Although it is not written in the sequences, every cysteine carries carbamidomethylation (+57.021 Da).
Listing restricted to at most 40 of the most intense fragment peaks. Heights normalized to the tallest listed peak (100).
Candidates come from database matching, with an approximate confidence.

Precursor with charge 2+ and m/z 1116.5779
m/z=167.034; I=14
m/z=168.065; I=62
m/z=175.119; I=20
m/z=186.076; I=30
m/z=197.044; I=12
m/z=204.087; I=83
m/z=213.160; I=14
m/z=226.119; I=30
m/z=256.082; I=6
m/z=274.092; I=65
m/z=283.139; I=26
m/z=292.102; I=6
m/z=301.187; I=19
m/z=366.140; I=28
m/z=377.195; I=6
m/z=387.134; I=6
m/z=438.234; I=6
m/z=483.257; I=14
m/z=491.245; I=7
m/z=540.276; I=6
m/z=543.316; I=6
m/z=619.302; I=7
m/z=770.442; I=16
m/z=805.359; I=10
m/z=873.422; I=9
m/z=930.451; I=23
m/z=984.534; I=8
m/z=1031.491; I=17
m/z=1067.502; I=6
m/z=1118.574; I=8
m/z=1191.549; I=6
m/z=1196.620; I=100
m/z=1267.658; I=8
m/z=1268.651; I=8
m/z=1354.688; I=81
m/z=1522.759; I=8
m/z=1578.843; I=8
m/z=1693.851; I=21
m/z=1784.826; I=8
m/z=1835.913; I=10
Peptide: GPQISGPQISAPDVDLNLEGPK
Confidence: 90%
Formula: C97H158N26O34; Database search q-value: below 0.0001; Residues the ladder does not order: G1-Q3, I4-S5, P7-I9, P12-D13, V14-D15, L16-N17, L18-E19, G20-K22
Assignments: {"y(3) +GPK": 301.187, "y(5) +LE": 543.316, "y(7) +LN": 770.442, "y(9) +VD": 984.534, "y(11) +PD": 1196.620, "y(12) +A": 1267.658, "y(13) +S": 1354.688, "b(3) +GPQ": 283.139, "b(5) +IS": 483.257, "b(6) +G": 540.276, "y(12) 13C": 1268.651}

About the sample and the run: Organism(s): Ovis aries. Sample conditions: material: primary lymphatic muscle cells (cultured); medium: DMEM high glucose with 10% fetal bovine serum; pooling: cells pooled from three sheep by leg of origin. Protein cleavage by trypsin. For these measurements the instrument was Q Exactive.